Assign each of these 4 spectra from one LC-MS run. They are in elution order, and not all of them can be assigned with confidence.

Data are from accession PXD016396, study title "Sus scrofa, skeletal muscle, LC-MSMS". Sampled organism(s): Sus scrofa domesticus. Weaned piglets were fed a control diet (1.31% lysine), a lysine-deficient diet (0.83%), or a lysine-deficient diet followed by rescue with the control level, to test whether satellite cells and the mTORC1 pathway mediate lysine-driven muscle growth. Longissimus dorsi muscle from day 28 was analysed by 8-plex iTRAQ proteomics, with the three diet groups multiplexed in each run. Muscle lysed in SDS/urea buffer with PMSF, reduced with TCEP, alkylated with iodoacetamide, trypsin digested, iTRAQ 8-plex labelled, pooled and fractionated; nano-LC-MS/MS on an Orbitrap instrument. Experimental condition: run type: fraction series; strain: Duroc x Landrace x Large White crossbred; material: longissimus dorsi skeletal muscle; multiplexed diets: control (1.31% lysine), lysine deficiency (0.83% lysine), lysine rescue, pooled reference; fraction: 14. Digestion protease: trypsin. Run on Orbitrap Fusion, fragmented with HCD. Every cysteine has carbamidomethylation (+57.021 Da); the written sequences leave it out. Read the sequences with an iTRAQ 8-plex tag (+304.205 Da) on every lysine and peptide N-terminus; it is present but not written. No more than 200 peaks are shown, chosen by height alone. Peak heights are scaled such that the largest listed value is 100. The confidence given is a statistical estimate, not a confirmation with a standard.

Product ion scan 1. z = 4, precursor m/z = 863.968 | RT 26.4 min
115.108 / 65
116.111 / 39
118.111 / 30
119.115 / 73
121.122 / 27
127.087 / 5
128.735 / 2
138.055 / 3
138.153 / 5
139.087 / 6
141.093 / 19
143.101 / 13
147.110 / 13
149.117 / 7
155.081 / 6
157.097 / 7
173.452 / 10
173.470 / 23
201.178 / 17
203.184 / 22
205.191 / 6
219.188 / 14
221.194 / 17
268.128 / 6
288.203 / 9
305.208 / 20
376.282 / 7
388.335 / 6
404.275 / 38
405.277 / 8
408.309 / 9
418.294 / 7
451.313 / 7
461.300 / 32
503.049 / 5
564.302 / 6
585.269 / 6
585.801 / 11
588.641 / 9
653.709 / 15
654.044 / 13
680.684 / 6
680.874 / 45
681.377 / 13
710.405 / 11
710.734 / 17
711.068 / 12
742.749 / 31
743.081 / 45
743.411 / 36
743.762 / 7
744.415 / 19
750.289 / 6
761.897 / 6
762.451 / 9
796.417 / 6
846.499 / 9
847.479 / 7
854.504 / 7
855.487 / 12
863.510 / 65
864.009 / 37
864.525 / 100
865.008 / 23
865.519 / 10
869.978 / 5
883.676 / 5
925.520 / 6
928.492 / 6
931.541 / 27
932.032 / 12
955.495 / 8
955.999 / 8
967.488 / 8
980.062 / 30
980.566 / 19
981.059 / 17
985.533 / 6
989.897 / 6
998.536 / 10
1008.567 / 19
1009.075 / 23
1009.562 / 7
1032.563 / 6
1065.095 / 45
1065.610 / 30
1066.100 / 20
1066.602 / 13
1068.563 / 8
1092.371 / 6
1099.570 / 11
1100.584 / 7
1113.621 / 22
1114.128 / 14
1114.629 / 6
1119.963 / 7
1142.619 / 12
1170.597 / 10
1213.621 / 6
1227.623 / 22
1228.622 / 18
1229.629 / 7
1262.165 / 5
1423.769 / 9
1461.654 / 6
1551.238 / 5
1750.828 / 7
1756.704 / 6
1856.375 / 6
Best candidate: VGPP[Oxidation]GP[Oxidation]SGNAGPP[Oxidation]GPP[Oxidation]GPAGKEGSKGPR
How sure: speculative
Other possibilities: VGP[Oxidation]P[Oxidation]GPSGNAGPP[Oxidation]GPP[Oxidation]GPAGKEGSKGPR (speculative)
The peaks do not settle the modification site.
Peak labels for the first candidate: tag reporter at 119.12, tag reporter at 115.11, y_17^3 M+1 at 743.08, y_16^2 at 1065.10, tag reporter at 116.11, b_1 at 404.28, y_17^3 M+2 at 743.41, b_2 at 461.30, y_17^3 at 742.75, tag reporter at 118.11, y_14^2 at 980.06, tag reporter at 121.12, y_13^2 at 931.54, y_15^2 M+1 at 1009.08, b_11 at 1227.62, y_17^2 at 1113.62, cleaved tag at 305.21, y_14^2 M+1 at 980.57, y_15^2 at 1008.57, b_11 M+1 at 1228.62, y_14^2 M+2 at 981.06, y_16^3 M+1 at 710.73, y_14^3 at 653.71, y_17^2 M+1 at 1114.13, y_14^3 M+1 at 654.04, y_16^3 M+2 at 711.07, b_9 at 1099.57, y_16^3 at 710.41, b_10 at 1170.60, y_11^2 at 846.50, y_9^2 at 762.45, b_1 M+1 at 405.28, b_11 M+2 at 1229.63, a_1 at 376.28, y_17^2 M+2 at 1114.63, internal-GPP[Oxidation] at 268.13, b_8 at 985.53, b_7 at 928.49

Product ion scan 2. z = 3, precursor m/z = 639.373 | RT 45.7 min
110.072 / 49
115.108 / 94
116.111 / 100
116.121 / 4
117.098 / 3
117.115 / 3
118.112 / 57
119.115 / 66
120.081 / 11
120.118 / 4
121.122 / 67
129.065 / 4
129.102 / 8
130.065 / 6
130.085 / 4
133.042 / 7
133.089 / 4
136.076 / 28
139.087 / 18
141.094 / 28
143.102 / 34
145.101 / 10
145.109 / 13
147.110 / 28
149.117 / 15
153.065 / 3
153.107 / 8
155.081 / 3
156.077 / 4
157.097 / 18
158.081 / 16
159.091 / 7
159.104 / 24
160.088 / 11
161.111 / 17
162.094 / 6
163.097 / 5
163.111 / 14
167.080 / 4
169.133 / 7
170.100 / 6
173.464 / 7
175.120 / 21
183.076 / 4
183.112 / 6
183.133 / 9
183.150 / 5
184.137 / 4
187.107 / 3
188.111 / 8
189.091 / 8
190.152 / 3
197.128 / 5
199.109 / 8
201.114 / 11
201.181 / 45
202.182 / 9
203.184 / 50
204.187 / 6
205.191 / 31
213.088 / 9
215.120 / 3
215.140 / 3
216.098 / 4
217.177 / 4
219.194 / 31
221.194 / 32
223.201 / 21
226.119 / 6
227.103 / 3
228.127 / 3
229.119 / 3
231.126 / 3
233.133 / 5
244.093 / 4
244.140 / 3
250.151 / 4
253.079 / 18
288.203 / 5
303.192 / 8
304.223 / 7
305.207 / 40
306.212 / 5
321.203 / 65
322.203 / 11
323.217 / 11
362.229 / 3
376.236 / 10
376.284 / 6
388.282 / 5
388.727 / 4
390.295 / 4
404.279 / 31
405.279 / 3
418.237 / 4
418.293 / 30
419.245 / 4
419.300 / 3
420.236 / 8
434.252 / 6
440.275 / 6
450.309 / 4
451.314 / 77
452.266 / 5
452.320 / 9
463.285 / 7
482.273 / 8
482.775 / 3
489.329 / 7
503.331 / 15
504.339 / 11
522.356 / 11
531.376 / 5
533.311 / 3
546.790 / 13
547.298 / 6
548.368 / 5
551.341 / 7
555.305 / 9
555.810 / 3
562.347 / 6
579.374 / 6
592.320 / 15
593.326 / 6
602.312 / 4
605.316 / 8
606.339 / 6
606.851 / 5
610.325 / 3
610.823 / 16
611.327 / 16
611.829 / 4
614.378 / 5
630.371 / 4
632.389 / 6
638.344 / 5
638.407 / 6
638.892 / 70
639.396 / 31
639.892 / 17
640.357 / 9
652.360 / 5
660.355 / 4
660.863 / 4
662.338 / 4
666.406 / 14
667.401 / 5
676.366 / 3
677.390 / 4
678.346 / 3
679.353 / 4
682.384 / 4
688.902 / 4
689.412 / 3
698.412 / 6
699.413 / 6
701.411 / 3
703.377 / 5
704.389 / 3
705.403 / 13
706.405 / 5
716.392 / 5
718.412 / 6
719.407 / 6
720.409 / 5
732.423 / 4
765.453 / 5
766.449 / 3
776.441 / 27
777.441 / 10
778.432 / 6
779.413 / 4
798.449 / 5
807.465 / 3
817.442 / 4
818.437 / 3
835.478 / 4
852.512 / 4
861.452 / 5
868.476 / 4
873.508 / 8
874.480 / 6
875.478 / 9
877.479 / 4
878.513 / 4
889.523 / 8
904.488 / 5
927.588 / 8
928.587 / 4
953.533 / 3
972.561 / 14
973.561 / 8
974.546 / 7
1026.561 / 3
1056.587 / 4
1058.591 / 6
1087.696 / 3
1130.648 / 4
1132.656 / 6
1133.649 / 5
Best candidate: ASELALSSSVSQK as its M+1 isotope
How sure: good
Peak labels: tag reporter at 116.11, tag reporter at 115.11, y_1 at 451.31, tag reporter at 121.12, tag reporter at 119.12, tag reporter at 118.11, b_5 at 776.44, b_3 at 592.32, y_3 at 666.41, b_4 at 705.40, b_5 M+1 at 777.44, y_1 M+1 at 452.32, b_6 at 889.52, b_3 M+1 at 593.33, y_2 at 579.37, y_2-NH3 at 562.35, b_4 M+1 at 706.41, y_5-NH3^2 at 418.24, y_5-NH3 at 835.48, tag reporter at 120.12, y_5 at 852.51, tag reporter at 116.12, y_7 at 1026.56, tag reporter at 117.12

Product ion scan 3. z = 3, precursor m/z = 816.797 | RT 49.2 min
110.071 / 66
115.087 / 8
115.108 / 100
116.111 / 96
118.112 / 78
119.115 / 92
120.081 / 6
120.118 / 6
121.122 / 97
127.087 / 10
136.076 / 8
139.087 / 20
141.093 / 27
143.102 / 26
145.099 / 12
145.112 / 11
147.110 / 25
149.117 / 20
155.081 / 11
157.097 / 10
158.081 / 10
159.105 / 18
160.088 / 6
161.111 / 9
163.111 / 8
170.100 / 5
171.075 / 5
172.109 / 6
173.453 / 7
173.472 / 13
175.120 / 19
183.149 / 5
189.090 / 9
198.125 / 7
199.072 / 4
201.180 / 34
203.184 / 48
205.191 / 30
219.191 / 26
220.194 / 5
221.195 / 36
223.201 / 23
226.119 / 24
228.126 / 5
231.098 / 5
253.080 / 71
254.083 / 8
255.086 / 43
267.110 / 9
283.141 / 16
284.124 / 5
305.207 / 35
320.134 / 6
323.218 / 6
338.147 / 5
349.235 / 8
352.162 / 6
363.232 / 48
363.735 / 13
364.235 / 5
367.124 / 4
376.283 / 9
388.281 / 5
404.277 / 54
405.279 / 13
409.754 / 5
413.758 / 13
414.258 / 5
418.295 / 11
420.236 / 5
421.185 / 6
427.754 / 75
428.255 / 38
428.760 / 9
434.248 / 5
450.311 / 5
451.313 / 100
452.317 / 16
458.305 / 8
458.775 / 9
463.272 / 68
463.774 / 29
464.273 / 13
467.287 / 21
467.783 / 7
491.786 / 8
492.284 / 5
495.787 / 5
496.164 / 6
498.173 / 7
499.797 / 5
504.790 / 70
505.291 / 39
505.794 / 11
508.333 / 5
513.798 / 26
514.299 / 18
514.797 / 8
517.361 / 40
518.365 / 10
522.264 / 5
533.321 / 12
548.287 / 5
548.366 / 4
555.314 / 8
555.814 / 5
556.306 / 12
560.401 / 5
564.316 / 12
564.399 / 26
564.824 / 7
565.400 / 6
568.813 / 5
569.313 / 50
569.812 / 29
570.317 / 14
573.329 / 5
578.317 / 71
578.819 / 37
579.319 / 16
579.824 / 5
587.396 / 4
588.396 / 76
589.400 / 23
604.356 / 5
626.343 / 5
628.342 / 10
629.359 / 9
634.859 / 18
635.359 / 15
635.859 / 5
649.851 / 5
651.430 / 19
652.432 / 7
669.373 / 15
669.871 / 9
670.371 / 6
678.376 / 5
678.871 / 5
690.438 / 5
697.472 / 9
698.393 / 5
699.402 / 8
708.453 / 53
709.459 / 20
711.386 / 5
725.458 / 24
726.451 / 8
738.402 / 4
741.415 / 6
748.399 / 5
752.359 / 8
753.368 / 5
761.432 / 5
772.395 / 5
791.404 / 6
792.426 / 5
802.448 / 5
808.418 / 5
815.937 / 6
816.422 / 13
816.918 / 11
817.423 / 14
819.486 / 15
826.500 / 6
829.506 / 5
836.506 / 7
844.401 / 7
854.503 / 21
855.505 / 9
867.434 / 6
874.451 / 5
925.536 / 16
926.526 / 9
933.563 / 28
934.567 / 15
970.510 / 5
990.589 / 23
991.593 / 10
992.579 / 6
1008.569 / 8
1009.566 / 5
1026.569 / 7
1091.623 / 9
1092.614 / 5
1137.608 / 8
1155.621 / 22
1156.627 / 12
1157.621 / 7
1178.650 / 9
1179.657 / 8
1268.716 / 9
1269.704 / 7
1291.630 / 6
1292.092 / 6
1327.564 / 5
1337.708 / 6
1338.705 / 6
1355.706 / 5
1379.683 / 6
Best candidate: VLAHEATELSTGPQGSLK as its M+2 isotope
How sure: firm
Peak labels: y_1 at 451.31, tag reporter at 115.11, tag reporter at 121.12, tag reporter at 116.11, tag reporter at 119.12, tag reporter at 118.11, b_3 at 588.40, b_5^2 at 427.75, b_8^2 at 578.32, b_7-H2O^2 at 504.79, b_6^2 at 463.27, imm. H at 110.07, b_1 at 404.28, y_4 at 708.45, b_8-H2O^2 at 569.31, b_4^2 at 363.23, b_2 at 517.36, b_7-H2O^2 M+1 at 505.29, b_5^2 M+1 at 428.26, b_8^2 M+1 at 578.82, b_8-H2O^2 M+1 at 569.81, b_6^2 M+1 at 463.77, y_6 at 933.56, b_7^2 at 513.80, y_2 at 564.40, b_4 at 725.46, internal-PQ at 226.12, b_3 M+1 at 589.40, y_7 at 990.59, b_8 at 1155.62, y_6^2 at 467.29, b_5 at 854.50, y_4 M+1 at 709.46, y_3 at 651.43, b_9^2 at 634.86, b_7^2 M+1 at 514.30, b_6 at 925.54, y_1 M+1 at 452.32, b_8^2 M+2 at 579.32, internal-GPQ at 283.14, y_6 M+1 at 934.57, y_5-NH3 at 819.49, b_10-H2O^2 at 669.37, b_9^2 M+1 at 635.36, b_8-H2O^2 M+2 at 570.32, b_4^2 M+1 at 363.74, b_6^2 M+2 at 464.27, b_1 M+1 at 405.28, b_8 M+1 at 1156.63, b_7-H2O^2 M+2 at 505.79, internal-GP at 155.08, b_2 M+1 at 518.37, internal-GP-CO at 127.09, y_7 M+1 at 991.59, y_6-NH3^2 at 458.78, y_9 at 1178.65, b_10-H2O^2 M+1 at 669.87, b_5 M+1 at 855.51, b_5^2 M+2 at 428.76, y_8 at 1091.62, b_9 at 1268.72, internal-HE at 267.11, a_1 at 376.28, b_7^2 M+2 at 514.80, b_8-H2O at 1137.61, b_7-H2O at 1008.57, y_9 M+1 at 1179.66, b_8 M+2 at 1157.62, y_3 M+1 at 652.43, y_5 at 836.51, b_7 at 1026.57, b_10-H2O^2 M+2 at 670.37, y_2 M+1 at 565.40, b_10-H2O at 1337.71, internal-AHE-H2O at 320.13, a_5 at 826.50, b_10-H2O M+1 at 1338.71, tag reporter at 120.12, internal-AHE at 338.15, b_9^2 M+2 at 635.86, a_3 at 560.40, b_10^2 at 678.38, b_12-H2O^2 at 748.40, b_7-H2O M+1 at 1009.57, y_5-H2O^2 at 409.75, y_4-H2O at 690.44, y_7^2 at 495.79, y_12^2 at 761.43, b_8^2 M+3 at 579.82, internal-TE at 231.10, b_4^2 M+2 at 364.24

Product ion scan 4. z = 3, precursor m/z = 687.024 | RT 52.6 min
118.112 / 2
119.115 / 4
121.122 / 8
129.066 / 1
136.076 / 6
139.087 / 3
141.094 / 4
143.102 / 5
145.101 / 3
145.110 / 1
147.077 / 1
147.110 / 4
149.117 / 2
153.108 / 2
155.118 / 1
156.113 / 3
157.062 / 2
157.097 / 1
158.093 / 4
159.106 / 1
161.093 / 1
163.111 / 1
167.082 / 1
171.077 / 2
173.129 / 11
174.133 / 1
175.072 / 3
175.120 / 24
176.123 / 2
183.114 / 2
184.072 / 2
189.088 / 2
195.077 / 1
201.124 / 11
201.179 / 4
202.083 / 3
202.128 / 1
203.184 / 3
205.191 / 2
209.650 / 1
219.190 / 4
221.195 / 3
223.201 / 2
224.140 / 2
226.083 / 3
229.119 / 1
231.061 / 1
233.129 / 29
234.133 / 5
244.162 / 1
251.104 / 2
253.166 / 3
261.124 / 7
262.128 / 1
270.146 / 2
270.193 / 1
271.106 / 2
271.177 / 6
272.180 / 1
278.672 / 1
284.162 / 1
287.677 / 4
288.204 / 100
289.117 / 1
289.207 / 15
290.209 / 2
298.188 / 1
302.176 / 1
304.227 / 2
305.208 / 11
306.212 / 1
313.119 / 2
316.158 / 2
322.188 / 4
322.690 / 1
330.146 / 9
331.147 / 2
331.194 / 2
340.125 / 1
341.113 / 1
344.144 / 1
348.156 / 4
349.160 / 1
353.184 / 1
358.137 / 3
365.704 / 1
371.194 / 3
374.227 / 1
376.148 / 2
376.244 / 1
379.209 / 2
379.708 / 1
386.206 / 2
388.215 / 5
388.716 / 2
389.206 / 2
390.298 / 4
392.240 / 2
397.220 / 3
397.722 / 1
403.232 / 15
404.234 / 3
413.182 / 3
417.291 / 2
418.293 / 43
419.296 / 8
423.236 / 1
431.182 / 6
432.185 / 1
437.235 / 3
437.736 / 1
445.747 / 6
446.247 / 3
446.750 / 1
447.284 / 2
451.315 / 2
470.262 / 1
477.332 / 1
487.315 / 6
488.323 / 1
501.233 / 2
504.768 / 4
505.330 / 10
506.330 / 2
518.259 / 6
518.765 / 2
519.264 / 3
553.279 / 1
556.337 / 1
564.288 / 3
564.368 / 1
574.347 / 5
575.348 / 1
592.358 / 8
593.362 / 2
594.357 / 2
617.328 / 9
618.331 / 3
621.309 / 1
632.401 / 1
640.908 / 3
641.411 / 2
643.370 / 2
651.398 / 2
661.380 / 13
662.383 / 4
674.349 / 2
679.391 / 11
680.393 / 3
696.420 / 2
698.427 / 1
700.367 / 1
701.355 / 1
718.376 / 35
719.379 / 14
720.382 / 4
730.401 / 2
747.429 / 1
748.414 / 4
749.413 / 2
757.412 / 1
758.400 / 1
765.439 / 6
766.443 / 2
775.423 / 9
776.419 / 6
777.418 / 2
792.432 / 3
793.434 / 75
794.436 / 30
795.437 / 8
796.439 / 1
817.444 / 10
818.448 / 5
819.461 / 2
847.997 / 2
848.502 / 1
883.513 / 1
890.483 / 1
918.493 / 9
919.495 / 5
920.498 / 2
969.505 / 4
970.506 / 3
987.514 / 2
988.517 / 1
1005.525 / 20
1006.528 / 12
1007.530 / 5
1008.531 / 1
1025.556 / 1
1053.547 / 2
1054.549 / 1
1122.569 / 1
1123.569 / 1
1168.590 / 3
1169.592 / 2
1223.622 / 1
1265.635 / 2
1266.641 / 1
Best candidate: ISSSNPYSTVTVDDIR as its M+1 isotope
How sure: firm
Peak labels: y_2 at 288.20, b_5 at 793.43, y_6 at 718.38, b_5 M+1 at 794.44, internal-PY-CO at 233.13, y_1 at 175.12, y_9 at 1005.53, y_2 M+1 at 289.21, y_3 at 403.23, y_6 M+1 at 719.38, b_4-H2O at 661.38, y_9 M+1 at 1006.53, internal-TV-CO at 173.13, b_4 at 679.39, internal-TV at 201.12, b_2 at 505.33, y_7 at 817.44, internal-PYS-H2O at 330.15, y_8 at 918.49, b_5-H2O at 775.42, y_5 at 617.33, b_3 at 592.36, b_5 M+2 at 795.44, tag reporter at 121.12, internal-PY at 261.12, b_2-H2O at 487.32, y_2-NH3 at 271.18, imm. Y at 136.08, internal-TVDD at 431.18, y_4 at 518.26, a_5 at 765.44, b_3-H2O at 574.35, y_7 M+1 at 818.45, y_8 M+1 at 919.50, internal-PY-CO M+1 at 234.13, y_9 M+2 at 1007.53, internal-PYS at 348.16, b_4-H2O M+1 at 662.38, tag reporter at 119.12, y_1-NH3 at 158.09, y_6 M+2 at 720.38, internal-SN at 202.08, y_3 M+1 at 404.23, b_4 M+1 at 680.39, y_10 at 1168.59, y_5 M+1 at 618.33, y_4 M+1 at 519.26, internal-SS at 175.07, b_2 M+1 at 506.33, a_4 at 651.40, y_10 M+1 at 1169.59, internal-ST-H2O at 171.08, b_3 M+1 at 593.36, y_4-NH3 at 501.23, internal-ST at 189.09, y_9-H2O at 987.51, a_5 M+1 at 766.44, internal-SSSN at 376.15, tag reporter at 118.11, internal-PYS-H2O M+1 at 331.15, internal-SS-H2O at 157.06, y_3-NH3 at 386.21, internal-STVT at 389.21, internal-TV-H2O at 183.11, y_1 M+1 at 176.12, internal-SN-H2O at 184.07, b_7 at 1053.55, y_11 at 1265.64, internal-YS at 251.10, y_2 M+2 at 290.21, y_8 M+2 at 920.50, internal-SSN-H2O at 271.11, internal-TVDD M+1 at 432.19, internal-SSN at 289.12, b_8-H2O at 1122.57, b_2-H2O M+1 at 488.32, y_6-NH3 at 701.36, b_9-H2O at 1223.62, y_11 M+1 at 1266.64, y_9-H2O M+1 at 988.52, internal-DI at 229.12, b_3-H2O M+1 at 575.35, b_7 M+1 at 1054.55, internal-DD at 231.06, b_5 M+3 at 796.44, a_3 at 564.37, internal-PY M+1 at 262.13, internal-ST-CO at 161.09, internal-SS-CO at 147.08, a_7 at 1025.56, y_6-H2O at 700.37, b_6 at 890.48, internal-PYS M+1 at 349.16, a_2 at 477.33, y_9 M+3 at 1008.53, internal-TV-CO M+1 at 174.13, b_8-H2O M+1 at 1123.57, y_2-NH3 M+1 at 272.18, internal-TV M+1 at 202.13, y_2-H2O at 270.19, internal-DDI at 344.14